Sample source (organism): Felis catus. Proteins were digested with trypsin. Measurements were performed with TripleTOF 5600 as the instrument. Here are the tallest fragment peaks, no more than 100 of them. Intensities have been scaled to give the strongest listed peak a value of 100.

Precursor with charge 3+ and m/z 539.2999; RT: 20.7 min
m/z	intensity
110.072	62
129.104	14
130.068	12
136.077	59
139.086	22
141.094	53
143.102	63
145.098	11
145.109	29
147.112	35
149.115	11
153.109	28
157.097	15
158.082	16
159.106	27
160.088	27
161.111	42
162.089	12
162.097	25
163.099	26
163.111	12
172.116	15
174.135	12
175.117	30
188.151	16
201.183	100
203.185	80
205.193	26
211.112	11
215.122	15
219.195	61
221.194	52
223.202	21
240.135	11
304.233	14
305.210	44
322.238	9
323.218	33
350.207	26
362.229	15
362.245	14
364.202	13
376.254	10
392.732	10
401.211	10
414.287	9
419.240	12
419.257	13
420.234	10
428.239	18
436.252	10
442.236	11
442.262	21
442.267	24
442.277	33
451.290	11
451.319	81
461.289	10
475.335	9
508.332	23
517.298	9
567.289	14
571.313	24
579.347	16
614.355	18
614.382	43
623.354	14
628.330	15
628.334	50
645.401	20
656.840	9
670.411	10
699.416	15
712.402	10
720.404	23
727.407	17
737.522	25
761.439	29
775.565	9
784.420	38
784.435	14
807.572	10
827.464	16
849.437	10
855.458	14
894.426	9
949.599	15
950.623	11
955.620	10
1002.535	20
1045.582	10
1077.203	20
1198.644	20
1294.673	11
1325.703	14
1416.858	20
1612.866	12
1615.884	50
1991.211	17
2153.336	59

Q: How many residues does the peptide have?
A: Residue count: 9.

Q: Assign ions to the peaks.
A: 451.319 y1 | 614.382 y2 | 761.439 y3 | 1045.582 y7 | 442.267 b1 | 571.313 b2 | 628.334 b3 | 727.407 b4 | 364.202 b4++ | 784.420 b5 | 855.458 b6 | 428.239 b6++ | 1002.535 b7 | 827.464 a6 | 110.072 immonium H | 136.077 immonium Y | 305.210 whole tag

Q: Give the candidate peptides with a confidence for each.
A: (+304.21)-HEGVGAFYK(+304.21)
Confidence in the match: 0.90

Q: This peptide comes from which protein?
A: EF-hand domain-containing protein (SLC25A24, A0ABI7Y9C3), residues 337 to 345.

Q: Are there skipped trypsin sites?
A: No, none.

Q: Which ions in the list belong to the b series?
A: b1, b2, b3, b4, b5, b6 and b7.

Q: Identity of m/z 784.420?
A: It is b5 at m/z 784.420: the first 5 residues (HEGVG), charge 1+.